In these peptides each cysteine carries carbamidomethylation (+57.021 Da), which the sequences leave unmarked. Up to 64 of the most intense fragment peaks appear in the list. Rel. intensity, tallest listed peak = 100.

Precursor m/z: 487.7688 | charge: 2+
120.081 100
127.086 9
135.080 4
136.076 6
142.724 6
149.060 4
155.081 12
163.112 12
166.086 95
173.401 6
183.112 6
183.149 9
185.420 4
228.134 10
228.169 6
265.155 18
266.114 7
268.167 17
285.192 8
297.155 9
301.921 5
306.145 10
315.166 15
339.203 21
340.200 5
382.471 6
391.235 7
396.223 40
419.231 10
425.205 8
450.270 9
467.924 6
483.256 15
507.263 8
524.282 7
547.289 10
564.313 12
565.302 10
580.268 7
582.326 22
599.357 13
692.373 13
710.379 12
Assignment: GPLQSVQVF
Probability correct: 0.99
Modified residues: none | Chemical formula: C45H71N11O13 | Mass error: -0.2 ppm | Matched intensity: 69% | Bonds covered: 7 of 8 | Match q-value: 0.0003 | Species: Homo sapiens | Observed mass: 973.523 Da | Specificity: one end was not made by the enzyme | Stretches of unproven order: G1-P2
What each peak is:
y1 +F: 166.086
y2 +V: 265.155
b2 +GP: 155.081
b3 +L: 268.167
b4 +Q: 396.223
b5 +S: 483.256
b6 +V: 582.326
b7 +Q: 710.379
b6-H2O: 564.313
b6-NH3: 565.302
b7-H2O: 692.373
a2: 127.086
int. VQ: 228.134
int. QSV-H2O: 297.155
int. QSV: 315.166
int. PLQ: 339.203
imm F: 120.081

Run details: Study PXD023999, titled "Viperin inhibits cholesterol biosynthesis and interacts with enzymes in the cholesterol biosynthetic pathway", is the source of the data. The sample derives from Homo sapiens. Conditions of this sample: strain: HEK293T; material: cells; genotype: 3x-FLAG empty vector; treatment: anti-FLAG pull-down; extract: anti-FLAG immunoprecipitation. Proteins were proteolysed with trypsin. MS instrument: Orbitrap Fusion | fragmentation: HCD.